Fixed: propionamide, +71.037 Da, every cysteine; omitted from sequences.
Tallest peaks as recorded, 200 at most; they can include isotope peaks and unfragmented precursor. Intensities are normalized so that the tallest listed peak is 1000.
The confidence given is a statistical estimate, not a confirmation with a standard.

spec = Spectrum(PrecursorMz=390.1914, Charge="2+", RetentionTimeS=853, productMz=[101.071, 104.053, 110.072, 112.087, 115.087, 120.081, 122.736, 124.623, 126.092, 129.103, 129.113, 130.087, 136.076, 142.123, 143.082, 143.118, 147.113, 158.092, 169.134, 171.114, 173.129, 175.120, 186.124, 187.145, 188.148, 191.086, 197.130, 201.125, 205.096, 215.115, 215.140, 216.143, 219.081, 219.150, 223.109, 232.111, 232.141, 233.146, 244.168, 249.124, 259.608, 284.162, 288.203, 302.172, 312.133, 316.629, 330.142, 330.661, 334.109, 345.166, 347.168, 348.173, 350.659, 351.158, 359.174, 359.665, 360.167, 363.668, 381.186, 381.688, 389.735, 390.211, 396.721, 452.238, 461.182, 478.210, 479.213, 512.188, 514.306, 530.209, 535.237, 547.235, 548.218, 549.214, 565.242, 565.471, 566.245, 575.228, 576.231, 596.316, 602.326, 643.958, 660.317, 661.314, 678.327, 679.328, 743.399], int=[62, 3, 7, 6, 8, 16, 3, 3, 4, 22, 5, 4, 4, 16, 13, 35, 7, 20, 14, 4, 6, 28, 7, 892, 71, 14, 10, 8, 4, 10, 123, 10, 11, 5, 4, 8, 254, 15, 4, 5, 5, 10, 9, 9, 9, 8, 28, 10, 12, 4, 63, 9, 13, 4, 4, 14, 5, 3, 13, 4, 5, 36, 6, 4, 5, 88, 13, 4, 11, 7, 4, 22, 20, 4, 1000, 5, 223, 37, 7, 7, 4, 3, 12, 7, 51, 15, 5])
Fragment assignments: y1 (175.12); y2 (232.14); y3 (347.17); y4 (478.21); y5 (565.24); y6 (678.33); b2 (215.14); b3 (302.17); y1-17 (158.09); y2-17 (215.12); y3-17 (330.14); y4-17 (461.18); y5-18 (547.24); y5-17 (548.22); y6-18 (660.32); y6-18^2+ (330.66); b2-18 (197.13); b3-18 (284.16); a2 (187.15); prec-18^2+ (381.19); internal LS-28 (173.13); internal SM-28 (191.09); internal LS (201.13); internal SM (219.08); internal SMD (334.11); imm M (104.05); imm R-17 (112.09); imm R (129.11); a2 isotope (188.15); b2 isotope (216.14); y2 isotope (233.15); y3 isotope (348.17); prec-18^2+ isotope (381.69); y4 isotope (479.21); y5 isotope (566.25); y6-18 isotope (661.31); y6 isotope (679.33)
Candidates: {"TLSMDGR": "99%"}
Mods: none
Molecular formula: C30H54N10O12S
Precursor mass error: +5.0 ppm
Bonds covered: 6 of 6
Source protein: 3-isopropylmalate dehydratase large subunit (leuC, A0A1M6E590)
Termini: one end was not made by the enzyme

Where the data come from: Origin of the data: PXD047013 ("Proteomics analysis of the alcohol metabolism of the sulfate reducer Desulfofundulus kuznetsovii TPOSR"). Sample species: Desulfofundulus sp. TPOSR. Experimental condition: strain: TPOSR (DSM 110707); genome: GCF_011393055.1; material: cells; treatment: lactate (20 mM) as electron donor; time: mid-exponential phase. Proteolytic enzyme: trypsin. Instrument = Orbitrap Exploris 480; fragmentation = HCD.